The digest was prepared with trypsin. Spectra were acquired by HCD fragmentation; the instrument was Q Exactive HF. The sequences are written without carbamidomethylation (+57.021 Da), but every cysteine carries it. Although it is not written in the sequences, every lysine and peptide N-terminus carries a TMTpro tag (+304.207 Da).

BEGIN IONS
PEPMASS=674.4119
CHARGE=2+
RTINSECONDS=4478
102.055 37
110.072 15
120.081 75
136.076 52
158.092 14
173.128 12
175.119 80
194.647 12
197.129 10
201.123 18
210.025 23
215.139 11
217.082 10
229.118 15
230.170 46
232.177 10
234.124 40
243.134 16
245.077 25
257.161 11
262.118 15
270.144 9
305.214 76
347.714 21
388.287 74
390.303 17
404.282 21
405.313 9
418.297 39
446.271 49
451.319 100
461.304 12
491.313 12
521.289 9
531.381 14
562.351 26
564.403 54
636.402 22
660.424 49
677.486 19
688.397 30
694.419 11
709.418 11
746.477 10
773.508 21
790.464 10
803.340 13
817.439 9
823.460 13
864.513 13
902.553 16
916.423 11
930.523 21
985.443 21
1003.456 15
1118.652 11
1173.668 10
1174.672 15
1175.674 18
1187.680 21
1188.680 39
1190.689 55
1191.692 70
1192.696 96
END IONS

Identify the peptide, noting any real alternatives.
#1 LLEIEATVR: 99%

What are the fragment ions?
102.055 E immonium; 158.092 y1-NH3; 175.119 y1; 257.161 y2-NH3; 305.214 tag ion; 390.303 a1; 418.297 b1; 446.271 y4; 531.381 b2; 660.424 b3; 688.397 y6; 773.508 b4; 817.439 y7; 902.553 b5; 930.523 y8

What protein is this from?
Leucine--tRNA ligase, cytoplasmic (At1g09620, F4I116), residues 14 to 22; it is shared, with other genes numbering 4.

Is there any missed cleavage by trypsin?
The peptide contains none.